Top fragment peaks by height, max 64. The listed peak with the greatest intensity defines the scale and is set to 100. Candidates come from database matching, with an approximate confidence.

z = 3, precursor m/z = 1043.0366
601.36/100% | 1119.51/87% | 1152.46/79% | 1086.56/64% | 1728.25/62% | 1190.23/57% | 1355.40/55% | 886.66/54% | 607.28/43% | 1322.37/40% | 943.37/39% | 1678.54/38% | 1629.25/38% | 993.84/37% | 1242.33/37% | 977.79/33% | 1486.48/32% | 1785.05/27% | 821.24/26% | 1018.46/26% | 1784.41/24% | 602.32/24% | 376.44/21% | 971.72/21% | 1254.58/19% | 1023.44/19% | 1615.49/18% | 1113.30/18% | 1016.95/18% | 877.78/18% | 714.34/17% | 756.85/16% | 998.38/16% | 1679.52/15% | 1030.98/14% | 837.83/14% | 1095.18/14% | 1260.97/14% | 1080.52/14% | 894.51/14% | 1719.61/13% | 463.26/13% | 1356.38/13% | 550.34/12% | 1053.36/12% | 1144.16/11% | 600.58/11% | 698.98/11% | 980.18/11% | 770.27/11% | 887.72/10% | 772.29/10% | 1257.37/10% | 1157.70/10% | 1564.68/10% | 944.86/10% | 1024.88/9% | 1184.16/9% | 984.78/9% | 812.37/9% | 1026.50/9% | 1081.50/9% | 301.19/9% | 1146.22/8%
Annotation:
m/z 463.26: y2
m/z 550.34: y3
m/z 607.28: y4
m/z 756.85: y11^2
m/z 770.27: y5
m/z 772.29: y12-98^2
m/z 812.37: y12-18^2
m/z 821.24: y12^2
m/z 837.83: y13-98^2
m/z 877.78: y13-18^2
m/z 886.66: y13^2
m/z 894.51: y14-98^2
m/z 943.37: y14^2
m/z 980.18: b6
m/z 1016.95: y15^2
m/z 1095.18: b7
m/z 1242.33: b8
m/z 1257.37: b9-98
m/z 1260.97: b18^2
m/z 1355.40: b9
m/z 1356.38: b9 iso1
m/z 1486.48: b10
m/z 1615.49: b11
Putative peptide: (tmt)-DS(ph)GS(ph)DEDFLMEDDDDS(ph)DYGSSK(tmt)
Reliability: strong
Monoisotopic mass: 3126.0905 Da; Explained intensity: 32%; Cleavages seen: 10 of 21; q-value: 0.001; Neutral mass: 3126.088 Da

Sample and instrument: Organism of origin: Homo sapiens. Conditions of this sample: strain: HEK293T; material: cells; extract: phosphopeptide enrichment (Fe-NTA); fraction: 1. Proteins were digested with trypsin. The instrument in this experiment was Orbitrap Fusion Lumos; ions were fragmented by CID. Fragment tolerance: 0.5 m/z.